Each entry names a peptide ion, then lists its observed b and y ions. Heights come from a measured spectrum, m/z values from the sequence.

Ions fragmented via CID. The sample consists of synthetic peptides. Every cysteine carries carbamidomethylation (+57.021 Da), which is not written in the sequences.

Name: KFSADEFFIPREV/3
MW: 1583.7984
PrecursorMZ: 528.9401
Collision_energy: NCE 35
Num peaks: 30
182.105 1 b3^2+
247.129 1 y2
250.645 106 y4^2+
275.137 1 b5^2+
276.171 5 b2
307.187 65 y5^2+
363.203 3 b3
380.721 46 y6^2+
403.230 11 y3
413.193 29 b7^2+
434.240 8 b4
454.255 21 y7^2+
486.727 104 b8^2+
500.283 999 y4
518.777 8 y8^2+
543.269 222 b9^2+
549.267 13 b5
591.795 7 b10^2+
611.809 1 y10^2+
613.367 126 y5
655.325 3 y11^2+
669.846 8 b11^2+
678.309 45 b6
728.859 7 y12^2+
734.367 51 b12^2+
760.435 52 y6
825.378 70 b7
907.504 1 y7
972.446 163 b8
1085.530 42 b9

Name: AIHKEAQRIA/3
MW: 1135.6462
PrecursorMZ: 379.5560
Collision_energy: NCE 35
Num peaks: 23
180.124 1 y3^2+
185.128 30 b2
203.139 1 y2
225.645 1 b4^2+
244.153 1 y4^2+
279.672 5 y5^2+
290.166 6 b5^2+
322.187 14 b3
325.685 11 b6^2+
344.193 5 y6^2+
359.240 22 y3
408.240 68 y7^2+
450.282 2 b4
467.764 19 b8^2+
476.770 999 y8^2+
487.299 14 y4
524.307 8 b9^2+
533.312 17 y9^2+
558.336 14 y5
579.325 2 b5
650.362 1 b6
687.378 30 y6
815.473 5 y7

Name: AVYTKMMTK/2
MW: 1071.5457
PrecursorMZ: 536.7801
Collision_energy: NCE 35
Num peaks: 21
171.113 39 b2
248.160 28 y2
282.163 2 b5^2+
319.672 8 y5^2+
334.176 24 b3
347.683 1 b6^2+
370.196 8 y6^2+
379.201 30 y3
413.204 4 b7^2+
435.224 39 b4
451.727 999 y7^2+
501.262 105 y8^2+
510.241 129 y4
563.319 10 b5
638.336 130 y5
694.359 20 b6
739.384 229 y6
825.400 34 b7
902.447 391 y7
926.447 33 b8
1001.516 2 y8

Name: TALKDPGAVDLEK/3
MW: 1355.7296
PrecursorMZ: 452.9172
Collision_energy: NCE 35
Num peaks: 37
147.113 2 y1
173.092 74 b2
195.123 1 y3^2+
252.637 1 y4^2+
265.153 1 b5^2+
276.155 1 y2
286.176 9 b3
302.171 43 y5^2+
313.679 2 b6^2+
337.690 15 y6^2+
342.190 20 b7^2+
366.200 1 y7^2+
377.708 47 b8^2+
389.239 21 y3
414.727 22 y8^2+
427.243 24 b9^2+
472.240 2 y9^2+
484.756 10 b10^2+
504.266 80 y4
529.298 12 b5
536.288 74 y10^2+
541.298 2 b11^2+
592.830 999 y11^2+
603.335 71 y5
605.819 5 b12^2+
626.351 3 b6
628.348 67 y12^2+
674.372 23 y6
683.372 23 b7
731.393 6 y7
754.409 49 b8
828.446 19 y8
853.478 1 b9
943.473 14 y9
968.505 1 b10
1071.568 1 y10
1081.589 1 b11

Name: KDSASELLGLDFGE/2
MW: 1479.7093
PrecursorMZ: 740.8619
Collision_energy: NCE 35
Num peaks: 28
244.129 11 b2
331.161 10 b3
352.150 110 y3
366.182 4 b7^2+
402.198 22 b4
451.235 2 b9^2+
467.177 244 y4
489.230 28 b5
507.777 12 b10^2+
565.290 40 b11^2+
580.261 57 y5
618.273 145 b6
637.283 604 y6
667.335 121 b13^2+
731.357 236 b7
750.367 209 y7
844.441 999 b8
863.451 132 y8
901.463 101 b9
992.494 33 y9
1014.547 724 b10
1079.526 46 y10
1129.573 232 b11
1150.563 8 y11
1237.595 10 y12
1276.642 133 b12
1333.663 32 b13
1352.622 1 y13

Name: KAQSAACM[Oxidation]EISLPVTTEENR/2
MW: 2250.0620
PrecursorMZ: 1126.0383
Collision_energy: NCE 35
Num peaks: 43
328.198 2 b3
415.230 5 b4
418.204 21 y3
486.267 22 b5
547.247 26 y4
557.304 35 b6
573.293 4 y10^2+
597.268 2 b11^2+
648.295 56 y5
694.357 1 y12^2+
702.336 1 b13^2+
717.335 23 b7
749.342 169 y6
802.395 4 b15^2+
848.411 23 y7
852.918 2 b16^2+
864.370 23 b8
883.408 5 y15^2+
917.440 3 b17^2+
945.464 999 y8
962.443 4 y17^2+
993.413 59 b9
1026.472 15 y18^2+
1038.982 4 b19^2+
1058.548 135 y9
1061.991 37 y19^2+
1106.497 136 b10
1145.580 346 y10
1193.529 58 b11
1258.664 114 y11
1306.613 338 b12
1387.706 67 y12
1403.666 3 b13
1502.734 71 b14
1534.742 35 y13
1603.782 20 b15
1694.772 51 y14
1704.829 19 b16
1765.810 42 y15
1833.872 13 b17
1836.847 18 y16
1923.879 25 y17
1962.915 21 b18

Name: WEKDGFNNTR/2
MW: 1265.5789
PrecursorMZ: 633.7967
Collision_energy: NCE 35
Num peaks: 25
276.167 19 y2
316.129 126 b2
326.164 1 y5^2+
354.675 3 y6^2+
382.174 9 b6^2+
390.210 46 y3
412.188 10 y7^2+
439.196 1 b7^2+
444.224 38 b3
476.236 999 y8^2+
496.217 3 b8^2+
504.252 155 y4
540.757 178 y9^2+
546.741 37 b9^2+
559.251 213 b4
616.273 274 b5
651.321 78 y5
708.342 503 y6
763.341 44 b6
823.369 738 y7
877.384 16 b7
951.464 402 y8
991.427 26 b8
1080.507 46 y9
1092.474 24 b9

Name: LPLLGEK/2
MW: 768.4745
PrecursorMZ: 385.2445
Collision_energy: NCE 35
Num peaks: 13
147.113 71 y1
211.144 231 b2
276.155 11 y2
280.176 42 y5^2+
324.228 54 b3
328.703 999 y6^2+
333.177 115 y3
437.312 44 b4
446.261 88 y4
494.334 27 b5
559.345 430 y5
623.376 71 b6
656.398 489 y6

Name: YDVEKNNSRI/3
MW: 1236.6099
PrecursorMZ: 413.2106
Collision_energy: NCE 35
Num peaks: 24
132.102 1 y1
188.121 1 y3^2+
245.143 2 y4^2+
279.098 201 b2
288.203 6 y2
302.164 7 y5^2+
318.155 1 b5^2+
366.212 59 y6^2+
375.177 48 b6^2+
375.235 48 y3
378.166 24 b3
430.733 95 y7^2+
432.198 5 b7^2+
475.714 1 b8^2+
480.267 999 y8^2+
489.278 19 y4
507.209 8 b4
537.781 283 y9^2+
553.765 6 b9^2+
603.321 11 y5
635.304 3 b5
731.416 3 y6
749.346 1 b6
860.458 1 y7

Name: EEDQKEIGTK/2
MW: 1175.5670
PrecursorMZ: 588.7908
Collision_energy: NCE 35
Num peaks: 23
248.160 69 y2
259.092 54 b2
274.158 38 y5^2+
305.182 595 y3
338.205 82 y6^2+
374.119 60 b3
380.161 91 b6^2+
402.235 344 y7^2+
418.266 857 y4
459.748 999 y8^2+
465.214 48 b8^2+
502.178 210 b4
524.269 666 y9^2+
547.309 850 y5
630.273 80 b5
675.404 560 y6
759.316 321 b6
803.462 368 y7
872.400 250 b7
918.489 493 y8
929.421 41 b8
1030.469 104 b9
1047.532 125 y9

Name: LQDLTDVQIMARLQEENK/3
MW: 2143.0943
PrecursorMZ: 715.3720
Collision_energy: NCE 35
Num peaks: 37
242.150 61 b2
260.124 1 y4^2+
261.156 6 y2
324.153 2 y5^2+
357.177 52 b3
390.198 6 y3
458.746 7 y7^2+
470.261 22 b4
494.265 4 y8^2+
559.785 6 y9^2+
571.309 10 b5
616.327 31 y10^2+
680.356 37 y11^2+
686.336 11 b6
692.866 8 b12^2+
729.890 37 y12^2+
749.408 1 b13^2+
785.404 3 b7
787.404 76 y13^2+
813.438 2 b14^2+
837.928 186 y14^2+
877.959 9 b15^2+
894.470 133 y15^2+
913.463 4 b8
916.485 10 y7
942.480 40 b16^2+
951.983 999 y16^2+
987.522 3 y8
1016.012 16 y17^2+
1026.547 2 b9
1118.562 1 y9
1157.587 2 b10
1228.624 2 b11
1231.646 1 y10
1359.705 2 y11
1384.725 1 b12
1458.773 1 y12

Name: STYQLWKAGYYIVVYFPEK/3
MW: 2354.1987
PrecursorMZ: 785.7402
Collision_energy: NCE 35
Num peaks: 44
276.155 21 y2
342.174 8 y5^2+
352.150 8 b3
373.208 408 y3
391.708 16 y6^2+
441.242 36 y7^2+
454.237 11 b7^2+
480.209 24 b4
489.756 13 b8^2+
497.784 59 y8^2+
518.267 22 b9^2+
520.277 999 y4
579.316 50 y9^2+
593.293 73 b5
599.798 57 b10^2+
660.847 23 y10^2+
681.330 372 b11^2+
683.340 723 y5
689.358 56 y11^2+
724.877 121 y12^2+
737.872 710 b12^2+
779.372 20 b6
788.924 5 y13^2+
881.477 882 y7
881.964 882 y14^2+
907.467 104 b7
938.506 60 y15^2+
978.504 71 b8
994.561 226 y8
1035.526 47 b9
1040.533 49 b17^2+
1105.054 102 b18^2+
1134.591 18 y18^2+
1157.624 70 y9
1198.589 83 b10
1320.688 6 y10
1361.652 89 b11
1377.709 8 y11
1448.746 4 y12
1474.737 36 b12
1576.841 3 y13
1672.873 6 b14
1835.937 4 b15
1983.005 1 b16

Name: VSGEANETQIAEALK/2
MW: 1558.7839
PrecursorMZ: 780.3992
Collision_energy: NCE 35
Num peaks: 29
244.129 19 b3
260.197 66 y2
331.234 224 y3
373.172 105 b4
386.732 3 y7^2+
437.256 2 y8^2+
444.209 112 b5
460.277 338 y4
531.314 545 y5
558.252 93 b6
644.398 341 y6
687.294 474 b7
687.349 474 y13^2+
730.865 306 y14^2+
772.456 311 y7
788.342 28 b8
873.504 999 y8
916.401 95 b9
1002.547 459 y9
1029.485 208 b10
1100.522 196 b11
1116.589 787 y10
1187.627 554 y11
1229.564 145 b12
1300.602 103 b13
1316.669 47 y12
1373.691 65 y13
1413.686 145 b14
1460.723 10 y14

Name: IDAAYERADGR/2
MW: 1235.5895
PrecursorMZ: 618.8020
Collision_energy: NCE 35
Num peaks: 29
175.119 3 y1
229.118 9 b2
232.140 198 y2
287.656 24 y5^2+
300.155 9 b3
347.167 6 y3
352.178 2 y6^2+
371.193 6 b4
410.203 1 b7^2+
418.204 18 y4
433.709 5 y7^2+
445.722 3 b8^2+
469.228 9 y8^2+
503.235 4 b9^2+
504.746 999 y9^2+
531.746 10 b10^2+
534.256 7 b5
562.260 14 y10^2+
574.306 37 y5
663.298 6 b6
703.348 4 y6
819.400 11 b7
866.411 3 y7
890.437 4 b8
937.449 2 y8
1005.464 280 b9
1008.486 7 y9
1062.485 13 b10
1123.513 1 y10